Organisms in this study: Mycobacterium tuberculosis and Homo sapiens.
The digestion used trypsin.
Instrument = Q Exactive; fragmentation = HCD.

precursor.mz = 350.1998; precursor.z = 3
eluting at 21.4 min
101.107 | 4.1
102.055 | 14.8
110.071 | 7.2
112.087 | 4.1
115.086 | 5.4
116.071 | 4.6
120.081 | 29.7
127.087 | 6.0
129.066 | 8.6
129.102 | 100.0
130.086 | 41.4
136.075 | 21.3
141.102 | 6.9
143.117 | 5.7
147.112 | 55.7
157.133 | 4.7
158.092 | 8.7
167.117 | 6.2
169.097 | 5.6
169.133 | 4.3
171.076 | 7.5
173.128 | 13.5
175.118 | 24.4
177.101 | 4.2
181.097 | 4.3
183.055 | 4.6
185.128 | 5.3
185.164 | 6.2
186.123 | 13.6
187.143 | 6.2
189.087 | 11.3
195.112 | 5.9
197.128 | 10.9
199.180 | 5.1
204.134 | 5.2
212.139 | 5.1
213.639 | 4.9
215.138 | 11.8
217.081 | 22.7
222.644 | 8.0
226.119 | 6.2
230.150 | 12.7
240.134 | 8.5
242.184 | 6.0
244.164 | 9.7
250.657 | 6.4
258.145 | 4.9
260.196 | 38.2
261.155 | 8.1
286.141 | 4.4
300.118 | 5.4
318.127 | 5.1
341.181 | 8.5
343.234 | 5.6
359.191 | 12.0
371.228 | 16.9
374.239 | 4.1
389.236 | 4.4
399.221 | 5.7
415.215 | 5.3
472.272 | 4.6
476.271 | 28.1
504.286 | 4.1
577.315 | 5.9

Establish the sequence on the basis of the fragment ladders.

For the precursor at m/z 350.1998 in charge state 3+, the neutral mass is 1047.578 Da.

Starting from water plus a proton (19.018), the y series reads from the C-terminus:
y1 147.112: +128.094 = K
y2 260.196: +113.084 = L/I
y3 389.236: +129.040 = E
y4 476.271: +87.035 = S
y5 577.315: +101.044 = T
Gap between the last y ion and the whole peptide (MH+): 471.27 = residues not identified by this step

b ladder (N-terminus first), start = proton (1.007):
b2 230.150: +229.143 = a gap, perhaps K + T
b3 359.191: +129.041 = E
b4 472.272: +113.081 = L/I

Together the steps give [229.143 Da]ELTSELK, with each open stretch written as its mass. L stands for leucine or isoleucine, which have the same mass.

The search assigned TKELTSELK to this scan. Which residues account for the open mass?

The gap of 229.143 is TK, calculated 229.143.
Its calculated mass is 1047.581 Da, and the precursor gives 1047.578.

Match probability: 99%
Peak annotations:
* 101.107 = K immonium
* 102.055 = E immonium
* 129.102 = y1-H2O+
* 130.086 = y1-NH3+
* 147.112 = y1+
* 212.139 = b2-H2O+
* 230.150 = b2+
* 242.184 = y2-H2O+
* 260.196 = y2+
* 300.118 = internal TSE-H2O
* 318.127 = internal TSE
* 341.181 = b3-H2O+
* 359.191 = b3+
* 371.228 = y3-H2O+
* 389.236 = y3+
* 472.272 = b4+
* 476.271 = y4+
* 577.315 = y5+